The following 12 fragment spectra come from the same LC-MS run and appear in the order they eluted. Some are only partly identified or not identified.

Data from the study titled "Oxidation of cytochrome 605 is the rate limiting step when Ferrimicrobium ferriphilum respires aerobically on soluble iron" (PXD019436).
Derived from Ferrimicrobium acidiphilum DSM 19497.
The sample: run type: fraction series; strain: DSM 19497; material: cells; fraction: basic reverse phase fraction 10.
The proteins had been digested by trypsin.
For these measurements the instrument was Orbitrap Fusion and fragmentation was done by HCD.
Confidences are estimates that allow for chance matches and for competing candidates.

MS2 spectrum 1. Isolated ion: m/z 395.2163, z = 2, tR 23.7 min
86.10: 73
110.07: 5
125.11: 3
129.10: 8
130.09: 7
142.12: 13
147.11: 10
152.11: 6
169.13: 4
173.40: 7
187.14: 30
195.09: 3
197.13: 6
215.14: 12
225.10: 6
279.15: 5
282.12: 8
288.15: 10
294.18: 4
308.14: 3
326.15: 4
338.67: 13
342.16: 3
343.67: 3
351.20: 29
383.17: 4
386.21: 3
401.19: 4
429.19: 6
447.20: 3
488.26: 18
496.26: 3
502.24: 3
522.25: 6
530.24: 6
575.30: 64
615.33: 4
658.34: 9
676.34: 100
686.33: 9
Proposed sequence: LTSHGFK
Estimated confidence: 0.99
Theoretical neutral mass: 788.4181 Da
Precursor error: -0.1 ppm
Measured neutral mass: 788.418 Da
Residues whose order the peaks leave open: none
Labelled peaks: immonium L/I at 86.10, immonium H at 110.07, y(1)-H2O at 129.10, y(1)-NH3 at 130.09, y(1) at 147.11, a(2) at 187.14, internal-HG at 195.09, b(2)-H2O at 197.13, b(2) at 215.14, internal-SH at 225.10, y(5)-H2O^2 at 279.15, internal-SHG at 282.12, y(5)^2 at 288.15, y(2) at 294.18, internal-TSH-H2O at 308.14, internal-TSH at 326.15, y(6)^2 at 338.67, internal-HGF at 342.16, y(3) at 351.20, internal-TSHG at 383.17, p-H2O^2 at 386.21, internal-SHGF at 429.19, y(4) at 488.26, b(5) at 496.26, y(5) at 575.30, y(6)-H2O at 658.34, y(6) at 676.34

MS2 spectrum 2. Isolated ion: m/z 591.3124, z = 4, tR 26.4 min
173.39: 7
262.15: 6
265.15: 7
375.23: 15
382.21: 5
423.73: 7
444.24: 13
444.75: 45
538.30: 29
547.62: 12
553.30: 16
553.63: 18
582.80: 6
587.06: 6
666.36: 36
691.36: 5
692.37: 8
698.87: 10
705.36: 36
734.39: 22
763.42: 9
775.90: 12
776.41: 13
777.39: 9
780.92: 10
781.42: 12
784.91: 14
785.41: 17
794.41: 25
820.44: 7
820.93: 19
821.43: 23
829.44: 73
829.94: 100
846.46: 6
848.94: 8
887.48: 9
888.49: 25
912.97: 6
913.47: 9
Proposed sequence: KQN[+0.9840]GYIPGVRPGQATQQYLSR
Estimated confidence: 0.70
Other candidates: KQ[+0.9840]NGYIPGVRPGQATQQYLSR [0.15]
Positional isomers that this scan does not fully resolve.
Measured neutral mass: 2361.220 Da
Labelled peaks (top candidate): y(2) at 262.15, y(3) at 375.23, y(4) at 538.30, y(15)^3 at 553.30, y(15)^3 M+1 at 553.63, p-NH3^4 at 587.06, y(5) at 666.36, b(13)^2 at 698.87, b(6) at 705.36, b(14)^2 at 734.39, b(15)-H2O^2 at 775.90, y(6)-H2O at 776.41, y(6)-NH3 at 777.39, y(14)^2 at 780.92, y(14)^2 M+1 at 781.42, b(15)^2 at 784.91, b(15)^2 M+1 at 785.41, y(6) at 794.41, y(15)-H2O^2 at 820.44, y(15)-NH3^2 at 820.93, y(15)-NH3^2 M+1 at 821.43, y(15)^2 at 829.44, y(15)^2 M+1 at 829.94, b(16)^2 at 848.94, b(17)^2 at 912.97, b(17)^2 M+1 at 913.47

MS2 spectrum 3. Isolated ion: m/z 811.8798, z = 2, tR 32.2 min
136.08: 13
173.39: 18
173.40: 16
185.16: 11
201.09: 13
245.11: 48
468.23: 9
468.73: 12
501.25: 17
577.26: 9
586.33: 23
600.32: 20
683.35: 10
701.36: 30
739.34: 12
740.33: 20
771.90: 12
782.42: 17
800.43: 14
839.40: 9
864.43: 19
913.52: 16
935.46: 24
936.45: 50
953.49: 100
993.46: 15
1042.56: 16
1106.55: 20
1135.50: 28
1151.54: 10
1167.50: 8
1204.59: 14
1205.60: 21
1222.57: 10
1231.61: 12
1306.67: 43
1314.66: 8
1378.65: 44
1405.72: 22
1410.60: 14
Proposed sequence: LVSNDVVHGFYM[+15.9949]PE
Estimated confidence: 0.50
Other candidates: something else [0.50]
Measured neutral mass: 1621.745 Da
Labelled peaks: immonium Y at 136.08, a(2) at 185.16, y(2) at 245.11, b(11) at 1231.61, b(12) at 1378.65, y(12) at 1410.60

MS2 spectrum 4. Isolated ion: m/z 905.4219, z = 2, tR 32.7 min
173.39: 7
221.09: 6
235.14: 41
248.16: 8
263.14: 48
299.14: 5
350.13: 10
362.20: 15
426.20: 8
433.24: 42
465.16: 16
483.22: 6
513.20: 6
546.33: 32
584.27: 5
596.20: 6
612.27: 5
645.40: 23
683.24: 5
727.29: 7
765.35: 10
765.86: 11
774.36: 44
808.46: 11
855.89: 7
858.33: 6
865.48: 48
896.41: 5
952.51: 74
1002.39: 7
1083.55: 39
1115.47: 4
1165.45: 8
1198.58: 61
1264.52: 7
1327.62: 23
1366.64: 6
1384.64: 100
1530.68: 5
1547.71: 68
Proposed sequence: VYYGEDMSGYVIANTK
Estimated confidence: 0.99
Theoretical neutral mass: 1808.8291 Da
Precursor error: +0.1 ppm
Measured neutral mass: 1808.829 Da
Residues whose order the peaks leave open: T15-K16
Labelled peaks: internal-YG at 221.09, a(2) at 235.14, y(2) at 248.16, b(2) at 263.14, internal-YGE at 350.13, y(3) at 362.20, b(3) at 426.20, y(4) at 433.24, internal-YGED at 465.16, b(4) at 483.22, internal-YYGE at 513.20, y(5) at 546.33, a(5) at 584.27, b(5) at 612.27, y(6) at 645.40, b(6) at 727.29, y(14)-H2O^2 at 765.35, y(14)-H2O^2 M+1 at 765.86, y(14)^2 at 774.36, y(7) at 808.46, y(15)^2 at 855.89, b(7) at 858.33, y(8) at 865.48, p-H2O^2 at 896.41, y(9) at 952.51, b(9) at 1002.39, y(10) at 1083.55, b(10) at 1165.45, y(11) at 1198.58, b(11) at 1264.52, y(12) at 1327.62, y(13)-H2O at 1366.64, y(13) at 1384.64, y(14)-NH3 at 1530.68, y(14) at 1547.71

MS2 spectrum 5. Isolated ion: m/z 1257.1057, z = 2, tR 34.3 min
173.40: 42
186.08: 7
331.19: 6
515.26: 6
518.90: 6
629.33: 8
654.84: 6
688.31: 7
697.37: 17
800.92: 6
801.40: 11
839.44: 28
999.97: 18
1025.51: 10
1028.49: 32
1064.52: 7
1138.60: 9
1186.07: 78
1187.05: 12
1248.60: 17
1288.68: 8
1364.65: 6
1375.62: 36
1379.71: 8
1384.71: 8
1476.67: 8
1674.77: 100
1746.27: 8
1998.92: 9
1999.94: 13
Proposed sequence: AAPFAGPNLPTTPEGGEVSGSGSAWR
Estimated confidence: 0.60
Other candidates: something else [0.40]
Measured neutral mass: 2512.197 Da
Labelled peaks: b(6) at 515.26, y(14)^2 at 688.31, b(9) at 839.44, y(20)^2 at 999.97, y(21)^2 at 1028.49, b(12) at 1138.60, y(24)^2 at 1186.07, p-NH3^2 at 1248.60, y(14) at 1375.62, y(15) at 1476.67, y(17) at 1674.77

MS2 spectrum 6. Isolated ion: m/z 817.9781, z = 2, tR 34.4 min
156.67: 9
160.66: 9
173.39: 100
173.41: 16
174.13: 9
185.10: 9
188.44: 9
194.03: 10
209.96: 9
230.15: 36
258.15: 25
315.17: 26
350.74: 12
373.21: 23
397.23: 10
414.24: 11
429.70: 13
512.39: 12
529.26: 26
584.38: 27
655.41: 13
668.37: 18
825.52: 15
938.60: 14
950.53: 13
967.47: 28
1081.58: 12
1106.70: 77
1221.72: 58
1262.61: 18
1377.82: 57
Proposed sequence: [+57.0215]-TVGVDPALVAAPQVIK
Estimated confidence: 0.45
Other candidates: something else [0.55]
Measured neutral mass: 1633.942 Da
Labelled peaks: a(2) at 230.15, b(2) at 258.15, b(3) at 315.17, b(4) at 414.24, b(5) at 529.26, y(5) at 584.38, y(6) at 655.41, y(8) at 825.52, y(9) at 938.60, y(11) at 1106.70, y(12) at 1221.72, y(14) at 1377.82

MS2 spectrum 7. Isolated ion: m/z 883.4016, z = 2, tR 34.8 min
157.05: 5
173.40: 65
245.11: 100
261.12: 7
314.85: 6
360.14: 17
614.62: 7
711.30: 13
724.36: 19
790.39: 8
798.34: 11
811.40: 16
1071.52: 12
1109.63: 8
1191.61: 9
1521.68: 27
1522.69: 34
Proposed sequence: FDKGYISPYFSTDPE
Estimated confidence: 0.90
Theoretical neutral mass: 1764.7883 Da
Precursor error: +0.2 ppm
Measured neutral mass: 1764.789 Da
Residues whose order the peaks leave open: F1-I6, P8-Y9, F10-T12, P14-E15
Labelled peaks: y(2) at 245.11, internal-PY at 261.12, y(3) at 360.14, internal-PYFSTD at 711.30, b(6) at 724.36, b(7) at 811.40, b(9) at 1071.52, b(13) at 1521.68, b(13) M+1 at 1522.69

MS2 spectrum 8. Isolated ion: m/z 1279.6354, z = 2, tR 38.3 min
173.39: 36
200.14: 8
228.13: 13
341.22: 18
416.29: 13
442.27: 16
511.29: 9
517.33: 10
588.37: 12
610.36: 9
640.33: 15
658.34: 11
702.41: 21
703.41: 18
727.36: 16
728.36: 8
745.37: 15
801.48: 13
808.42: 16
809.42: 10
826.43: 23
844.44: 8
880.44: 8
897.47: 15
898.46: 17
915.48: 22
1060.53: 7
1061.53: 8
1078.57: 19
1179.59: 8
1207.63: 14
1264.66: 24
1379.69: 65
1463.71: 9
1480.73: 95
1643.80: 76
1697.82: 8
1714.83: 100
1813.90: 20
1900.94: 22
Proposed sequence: NLLTSESVAYTN[+0.9840]GQ[+0.9840]NYVNATGLVK
Estimated confidence: 0.65
Other candidates: NLLTSESVAYTN[+0.9840]GQN[+0.9840]YVNATGLVK [0.35]
Positional isomers that this scan does not fully resolve.
Measured neutral mass: 2557.256 Da
Labelled peaks (top candidate): a(2) at 200.14, b(2) at 228.13, b(3) at 341.22, y(4) at 416.29, b(4) at 442.27, b(5)-H2O at 511.29, y(5) at 517.33, y(6) at 588.37, b(6)-H2O at 640.33, b(6) at 658.34, y(7) at 702.41, b(7)-H2O at 727.36, b(7) at 745.37, y(8) at 801.48, b(8)-H2O at 826.43, b(8) at 844.44, b(9)-H2O at 897.47, b(9)-NH3 at 898.46, b(9) at 915.48, b(10)-H2O at 1060.53, b(10)-NH3 at 1061.53, b(11) at 1179.59, y(11) at 1207.63, y(12) at 1264.66, y(13) at 1379.69, y(14)-NH3 at 1463.71, y(14) at 1480.73, y(15) at 1643.80, y(16)-NH3 at 1697.82, y(16) at 1714.83, y(17) at 1813.90, y(18) at 1900.94

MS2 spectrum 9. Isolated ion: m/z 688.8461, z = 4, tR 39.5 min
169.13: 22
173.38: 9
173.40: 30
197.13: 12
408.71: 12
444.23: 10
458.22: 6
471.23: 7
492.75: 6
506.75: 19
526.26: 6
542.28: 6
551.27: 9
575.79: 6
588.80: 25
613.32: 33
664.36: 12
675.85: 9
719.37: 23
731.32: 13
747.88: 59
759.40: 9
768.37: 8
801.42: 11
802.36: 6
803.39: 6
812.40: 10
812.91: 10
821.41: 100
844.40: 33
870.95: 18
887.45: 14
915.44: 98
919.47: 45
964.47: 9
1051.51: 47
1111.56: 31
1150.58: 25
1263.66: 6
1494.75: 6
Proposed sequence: FLHDW[+31.9898]LAPVFGSSLVSYHLSSTEK
Estimated confidence: 0.85
Other candidates: something else [0.15]
Theoretical neutral mass: 2751.3544 Da
Precursor error: +0.3 ppm
Measured neutral mass: 2751.355 Da
Residues whose order the peaks leave open: F1-W5, S16-Y17, S20-K24
Labelled peaks: internal-PV-CO at 169.13, internal-PV at 197.13, b(7)^2 at 458.22, b(8)^2 at 506.75, y(9)^2 at 526.26, y(5) at 551.27, y(10)^2 at 575.79, y(17)^3 at 613.32, y(6) at 664.36, y(12)^2 at 675.85, y(13)^2 at 719.37, b(5) at 731.32, y(14)^2 at 747.88, y(7) at 801.42, y(15)-H2O^2 at 812.40, y(15)-H2O^2 M+1 at 812.91, y(15)^2 at 821.41, b(6) at 844.40, y(16)^2 at 870.95, a(7) at 887.45, b(7) at 915.44, y(17)^2 at 919.47, y(9) at 1051.51, b(9) at 1111.56, y(10) at 1150.58, y(11) at 1263.66, y(14) at 1494.75

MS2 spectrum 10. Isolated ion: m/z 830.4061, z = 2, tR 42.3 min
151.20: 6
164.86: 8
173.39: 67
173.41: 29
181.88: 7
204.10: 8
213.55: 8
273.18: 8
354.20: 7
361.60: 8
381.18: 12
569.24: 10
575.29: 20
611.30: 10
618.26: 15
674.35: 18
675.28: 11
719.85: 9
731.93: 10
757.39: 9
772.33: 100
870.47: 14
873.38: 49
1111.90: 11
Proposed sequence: AFGADLVLTPGPEGMGGA
Estimated confidence: 0.90
Theoretical neutral mass: 1658.7974 Da
Precursor error: +0.1 ppm
Measured neutral mass: 1658.798 Da
Residues whose order the peaks leave open: A1-L6, P12-M15, G16-A18
Labelled peaks: y(3) at 204.10, internal-PGPE at 381.18, internal-PGPEGM at 569.24, b(6) at 575.29, y(7) at 618.26, b(7) at 674.35, y(8) at 675.28, y(9) at 772.33, b(9)-H2O at 870.47, y(10) at 873.38

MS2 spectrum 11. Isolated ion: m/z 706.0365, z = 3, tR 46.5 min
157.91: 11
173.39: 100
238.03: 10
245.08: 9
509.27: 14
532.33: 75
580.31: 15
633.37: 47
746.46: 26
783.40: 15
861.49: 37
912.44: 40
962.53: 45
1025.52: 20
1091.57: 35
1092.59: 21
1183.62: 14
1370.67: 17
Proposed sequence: QGVAGLAADQ[+0.9840]LETDLTPLFR
Estimated confidence: 0.70
Other candidates: Q[+0.9840]GVAGLAADQLETDLTPLFR [0.15]; something else [0.15]
Positional isomers that this scan does not fully resolve.
Measured neutral mass: 2115.088 Da
Labelled peaks (top candidate): internal-DQ[+0.9840] at 245.08, b(6)-NH3 at 509.27, y(4) at 532.33, b(7)-NH3 at 580.31, y(5) at 633.37, y(6) at 746.46, b(9) at 783.40, y(7) at 861.49, b(10) at 912.44, y(8) at 962.53, b(11) at 1025.52, y(9) at 1091.57

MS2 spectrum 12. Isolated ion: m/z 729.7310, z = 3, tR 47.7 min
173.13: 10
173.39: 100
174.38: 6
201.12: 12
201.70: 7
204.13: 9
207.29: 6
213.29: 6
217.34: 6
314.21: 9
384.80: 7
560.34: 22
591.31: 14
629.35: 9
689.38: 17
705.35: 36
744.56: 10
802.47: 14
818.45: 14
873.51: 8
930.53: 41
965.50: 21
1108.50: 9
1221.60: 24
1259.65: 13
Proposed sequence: SIILSDSIVDDVGAIEGSVIGK
Estimated confidence: 0.90
Theoretical neutral mass: 2186.1682 Da
Precursor error: +1.4 ppm
Measured neutral mass: 2186.171 Da
Residues whose order the peaks leave open: S1-I2, L4-D6, S7-V9, D10-V12, G17-I20, G21-K22
Labelled peaks: a(2) at 173.13, b(2) at 201.12, y(2) at 204.13, b(3) at 314.21, y(6) at 560.34, b(6) at 629.35, y(7) at 689.38, y(8) at 802.47, y(9) at 873.51, y(10) at 930.53, y(13) at 1259.65